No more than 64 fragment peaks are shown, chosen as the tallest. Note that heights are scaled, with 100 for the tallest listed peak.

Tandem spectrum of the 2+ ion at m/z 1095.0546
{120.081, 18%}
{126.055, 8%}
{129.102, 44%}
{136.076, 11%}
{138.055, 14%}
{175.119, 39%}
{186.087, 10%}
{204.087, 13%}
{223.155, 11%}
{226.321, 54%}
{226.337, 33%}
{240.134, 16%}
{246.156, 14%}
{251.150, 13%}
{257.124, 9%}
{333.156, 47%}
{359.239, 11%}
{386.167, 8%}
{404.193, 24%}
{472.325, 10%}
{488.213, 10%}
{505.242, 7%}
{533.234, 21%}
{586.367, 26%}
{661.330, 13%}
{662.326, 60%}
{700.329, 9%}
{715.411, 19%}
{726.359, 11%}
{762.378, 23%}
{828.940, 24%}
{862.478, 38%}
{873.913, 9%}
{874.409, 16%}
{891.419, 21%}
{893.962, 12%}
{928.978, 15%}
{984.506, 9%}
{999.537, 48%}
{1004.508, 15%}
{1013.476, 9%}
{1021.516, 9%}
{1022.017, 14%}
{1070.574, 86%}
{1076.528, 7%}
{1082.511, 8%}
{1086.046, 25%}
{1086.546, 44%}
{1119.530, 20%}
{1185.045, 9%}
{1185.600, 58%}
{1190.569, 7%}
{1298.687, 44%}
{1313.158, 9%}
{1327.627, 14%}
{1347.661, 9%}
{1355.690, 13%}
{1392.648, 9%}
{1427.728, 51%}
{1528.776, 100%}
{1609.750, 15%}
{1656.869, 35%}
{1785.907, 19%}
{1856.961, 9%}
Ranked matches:
1. FGQAEKTELDAHFENLLAR	0.99
PTMs: none
Formula: C97H149N27O31
Theoretical neutral mass: 2188.0913 Da
Error: +1.5 ppm
Share of listed intensity explained: 69%
Bonds covered: 17 of 18
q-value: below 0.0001
From protein: Endophilin-B2 (Sh3glb2, Q5PPJ9)
Residues: 27-45
Taxon: Rattus norvegicus
Assignments:
{120.081, 18%} = immonium F
{126.055, 8%} = unassigned
{129.102, 44%} = unassigned
{136.076, 11%} = unassigned
{138.055, 14%} = unassigned
{175.119, 39%} = y1+
{186.087, 10%} = internal-GQ
{204.087, 13%} = unassigned
{223.155, 11%} = unassigned
{226.321, 54%} = unassigned
{226.337, 33%} = unassigned
{240.134, 16%} = unassigned
{246.156, 14%} = y2+
{251.150, 13%} = unassigned
{257.124, 9%} = internal-GQA
{333.156, 47%} = b3+
{359.239, 11%} = y3+
{386.167, 8%} = internal-GQAE
{404.193, 24%} = b4+
{472.325, 10%} = y4+
{488.213, 10%} = unassigned
{505.242, 7%} = a5+
{533.234, 21%} = b5+
{586.367, 26%} = y5+
{661.330, 13%} = b6+
{662.326, 60%} = unassigned
{700.329, 9%} = unassigned
{715.411, 19%} = y6+
{726.359, 11%} = unassigned
{762.378, 23%} = b7+
{828.940, 24%} = y14++
{862.478, 38%} = y7+
{873.913, 9%} = unassigned
{874.409, 16%} = unassigned
{891.419, 21%} = b8+
{893.962, 12%} = unassigned
{928.978, 15%} = y16++
{984.506, 9%} = unassigned
{999.537, 48%} = y8+
{1004.508, 15%} = b9+
{1013.476, 9%} = unassigned
{1021.516, 9%} = y18++
{1022.017, 14%} = y18++ isotope
{1070.574, 86%} = y9+
{1076.528, 7%} = unassigned
{1082.511, 8%} = unassigned
{1086.046, 25%} = parent-H2O++
{1086.546, 44%} = parent-NH3++
{1119.530, 20%} = b10+
{1185.045, 9%} = unassigned
{1185.600, 58%} = y10+
{1190.569, 7%} = b11+
{1298.687, 44%} = y11+
{1313.158, 9%} = unassigned
{1327.627, 14%} = b12+
{1347.661, 9%} = unassigned
{1355.690, 13%} = unassigned
{1392.648, 9%} = unassigned
{1427.728, 51%} = y12+
{1528.776, 100%} = y13+
{1609.750, 15%} = unassigned
{1656.869, 35%} = y14+
{1785.907, 19%} = y15+
{1856.961, 9%} = y16+

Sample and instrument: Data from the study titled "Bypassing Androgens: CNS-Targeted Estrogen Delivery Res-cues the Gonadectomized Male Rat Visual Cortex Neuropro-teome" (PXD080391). Sample origin: Rattus norvegicus. The digest was prepared with trypsin. Spectra were acquired on Orbitrap Exploris 480.